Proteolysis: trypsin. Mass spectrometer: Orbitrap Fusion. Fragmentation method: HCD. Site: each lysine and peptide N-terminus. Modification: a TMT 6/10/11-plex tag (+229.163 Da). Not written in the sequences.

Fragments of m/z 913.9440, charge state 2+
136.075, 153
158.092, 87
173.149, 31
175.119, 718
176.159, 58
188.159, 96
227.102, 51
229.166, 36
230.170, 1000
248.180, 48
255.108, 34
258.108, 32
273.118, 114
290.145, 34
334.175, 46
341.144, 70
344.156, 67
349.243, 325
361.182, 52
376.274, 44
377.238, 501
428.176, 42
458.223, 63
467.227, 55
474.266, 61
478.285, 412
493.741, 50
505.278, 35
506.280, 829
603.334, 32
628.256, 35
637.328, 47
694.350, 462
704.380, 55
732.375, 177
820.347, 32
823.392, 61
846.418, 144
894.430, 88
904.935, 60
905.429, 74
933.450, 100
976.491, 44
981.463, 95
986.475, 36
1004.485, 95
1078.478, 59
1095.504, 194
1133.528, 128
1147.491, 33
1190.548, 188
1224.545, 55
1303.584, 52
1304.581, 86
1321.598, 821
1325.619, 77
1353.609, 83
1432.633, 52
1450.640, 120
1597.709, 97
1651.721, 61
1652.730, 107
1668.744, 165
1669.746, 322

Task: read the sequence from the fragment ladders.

Given a precursor m/z of 913.9440 and a charge of 2+, the neutral mass equals 1825.873 Da.

y-ion ladder, read starting at the C-terminus, from H2O plus a proton (19.018):
y1 175.119: +156.101 = R
y2 290.145: +115.026 = D
y3 361.182: +71.037 = A
y4 474.266: +113.084 = L/I
y5 637.328: +163.062 = Y
y6 694.350: +57.022 = G
y7 823.392: +129.042 = E
y8 894.430: +71.038 = A
y9 981.463: +87.033 = S
y10 1095.504: +114.041 = N
y11 1224.545: +129.041 = E
y12 1321.598: +97.053 = P
y13 1450.640: +129.042 = E
From the last y ion to the whole peptide (MH+): 376.24 = F with the terminal +229.16

b series | from N-terminus | start H+ (1.007):
b1 377.238: +376.231 = F with the terminal +229.16
b2 506.280: +129.042 = E
b3 603.334: +97.054 = P
b4 732.375: +129.041 = E
b5 846.418: +114.043 = N
b6 933.450: +87.032 = S
b7 1004.485: +71.035 = A
b8 1133.528: +129.043 = E
b9 1190.548: +57.020 = G
b10 1353.609: +163.061 = Y

Sequence matched: FEPENSAEGYLADR (theoretical mass 1825.869 Da). Note that the steps do not separate L from I.

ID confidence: firm
Assigned peaks:
- 230.17: cleaved tag
- 506.28: b2
- 1321.60: y12
- 175.12: y1
- 377.24: b1
- 694.35: y6
- 478.29: a2
- 349.24: a1
- 1095.50: y10
- 1190.55: b9
- 732.38: b4
- 136.08: imm. Y
- 846.42: b5
- 1133.53: b8
- 1450.64: y13
- 273.12: y2-NH3
- 933.45: b6
- 981.46: y9
- 1004.49: b7
- 894.43: y8
- 158.09: y1-NH3
- 1304.58: y12-NH3
- 1353.61: b10
- 1325.62: a10
- 905.43: p-NH3++
- 341.14: internal PEN
- 344.16: y3-NH3
- 823.39: y7
- 474.27: y4
- 904.94: p-H2O++
- 1078.48: y10-NH3
- 704.38: a4
- 1224.55: y11
- 1303.58: y12-H2O
- 361.18: y3
- 1432.63: y13-H2O
- 227.10: internal EP
- 637.33: y5
- 334.18: internal GYL
- 976.49: a7
- 428.18: internal PENS
- 986.48: b7-H2O
- 628.26: internal PENSAE
- 290.15: y2
- 258.11: internal AEG
- 603.33: b3